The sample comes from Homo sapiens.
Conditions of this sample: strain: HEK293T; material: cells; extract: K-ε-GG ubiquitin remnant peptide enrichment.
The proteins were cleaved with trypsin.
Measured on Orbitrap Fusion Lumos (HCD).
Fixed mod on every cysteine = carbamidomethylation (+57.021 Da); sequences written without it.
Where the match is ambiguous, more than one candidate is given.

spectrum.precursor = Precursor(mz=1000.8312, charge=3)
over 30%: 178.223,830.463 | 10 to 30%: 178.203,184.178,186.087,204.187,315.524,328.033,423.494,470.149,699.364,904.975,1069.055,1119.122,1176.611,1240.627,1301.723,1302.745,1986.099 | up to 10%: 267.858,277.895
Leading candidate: NASTFEDVTQVSSAYQK(gg)TVPVEAVTSK 0.60
Fragment ions: 186.087 b2, 830.463 y8, 904.975 y16^2, 1069.055 y19^2, 1240.627 y22^2